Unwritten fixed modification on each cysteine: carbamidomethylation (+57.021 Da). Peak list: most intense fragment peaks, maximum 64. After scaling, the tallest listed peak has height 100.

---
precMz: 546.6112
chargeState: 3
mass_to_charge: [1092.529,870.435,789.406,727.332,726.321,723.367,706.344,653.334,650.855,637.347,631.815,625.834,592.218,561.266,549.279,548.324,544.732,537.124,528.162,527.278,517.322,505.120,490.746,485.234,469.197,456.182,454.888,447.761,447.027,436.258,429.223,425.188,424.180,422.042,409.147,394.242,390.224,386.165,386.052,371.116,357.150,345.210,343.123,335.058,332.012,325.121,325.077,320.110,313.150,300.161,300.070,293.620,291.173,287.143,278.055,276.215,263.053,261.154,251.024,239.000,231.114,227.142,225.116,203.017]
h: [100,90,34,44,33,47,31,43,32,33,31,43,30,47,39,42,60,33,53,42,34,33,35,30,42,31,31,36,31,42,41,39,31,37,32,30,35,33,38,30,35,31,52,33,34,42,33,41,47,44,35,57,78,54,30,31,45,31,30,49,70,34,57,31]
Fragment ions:
- 300.16: b(3)
- 527.28: b(5)
- 706.34: y(7)-NH3
- 723.37: y(7)
- 870.44: y(8)
Top hit: DALNLGPSFADFVSGK
Match confidence: 0.90
Mods: none; Molecular formula: C74H112N18O24; Monoisotopic mass: 1636.8097 Da; Precursor error: +1.3 ppm; Intensity explained: 10%; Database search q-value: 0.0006; Protein: Lipoyl synthase, mitochondrial (LIP5, P32875); Observed mass: 1636.812 Da; Order not fixed by the main ion series: D1-L3, N4-L5, G6-S8, A10-K16

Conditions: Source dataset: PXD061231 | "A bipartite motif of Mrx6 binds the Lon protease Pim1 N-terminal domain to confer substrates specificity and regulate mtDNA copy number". Taxonomy: Saccharomyces cerevisiae. Experimental condition: material: mitochondria. Proteins were cut into peptides with trypsin. The mass spectrometer was impact II. Multiply charged fragments may be listed at their singly charged m/z, since the data were charge-deconvoluted.